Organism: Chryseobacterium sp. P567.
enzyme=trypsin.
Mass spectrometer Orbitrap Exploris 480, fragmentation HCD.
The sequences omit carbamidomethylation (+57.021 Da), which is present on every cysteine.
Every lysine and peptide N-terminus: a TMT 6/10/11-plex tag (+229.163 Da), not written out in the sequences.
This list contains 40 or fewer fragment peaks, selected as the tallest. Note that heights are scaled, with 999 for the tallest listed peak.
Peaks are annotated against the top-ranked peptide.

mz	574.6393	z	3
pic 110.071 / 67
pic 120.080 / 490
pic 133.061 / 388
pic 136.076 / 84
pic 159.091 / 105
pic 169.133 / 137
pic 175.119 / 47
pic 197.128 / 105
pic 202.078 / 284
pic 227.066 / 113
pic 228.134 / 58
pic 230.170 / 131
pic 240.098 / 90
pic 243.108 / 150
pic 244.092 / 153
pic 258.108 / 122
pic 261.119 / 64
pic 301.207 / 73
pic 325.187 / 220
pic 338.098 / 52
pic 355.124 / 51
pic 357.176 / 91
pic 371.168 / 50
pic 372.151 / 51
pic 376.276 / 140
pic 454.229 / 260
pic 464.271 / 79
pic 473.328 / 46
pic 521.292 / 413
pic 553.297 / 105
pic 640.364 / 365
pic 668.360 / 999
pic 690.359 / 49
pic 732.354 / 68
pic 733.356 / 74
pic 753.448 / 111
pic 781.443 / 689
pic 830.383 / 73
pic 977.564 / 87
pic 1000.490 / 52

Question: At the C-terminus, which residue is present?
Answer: Residue: asparagine (N).

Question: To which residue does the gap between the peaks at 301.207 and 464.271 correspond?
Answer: A residue mass of 163.063, that of tyrosine (Y), matches the observed gap of 163.064.

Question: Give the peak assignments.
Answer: 133.06 is y1+ | 261.12 is y2+ | 301.21 is b1+ | 464.27 is b2+ | 521.29 is b3+ | 668.36 is b4+ | 781.44 is b5+ | 977.56 is b7+ | 243.11 is y2-H2O+ | 244.09 is y2-NH3+ | 371.17 is y3-H2O+ | 372.15 is y3-NH3+ | 640.36 is a4+ | 753.45 is a5+ | 169.13 is PV-CO internal | 197.13 is PV internal | 228.13 is VQ internal | 240.10 is QE-H2O internal | 258.11 is QE internal | 325.19 is PVQ internal | 357.18 is VQE internal | 454.23 is PVQE internal | 553.30 is PVQEV internal | 120.08 is immonium F | 136.08 is immonium Y | 230.17 is tag ion

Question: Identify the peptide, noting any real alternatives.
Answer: AYGFLPVQEVQQN - 0.99

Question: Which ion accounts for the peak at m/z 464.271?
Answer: Ion b2+ is the peak at m/z 464.271: the first 2 residues (AY), charge 1+.

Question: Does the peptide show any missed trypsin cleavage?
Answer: Zero missed sites.

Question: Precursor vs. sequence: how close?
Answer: m/z calculated: 574.6402. Resulting error: -1.5 ppm.

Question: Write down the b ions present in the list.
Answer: b1, b2, b3, b4, b5 and b7.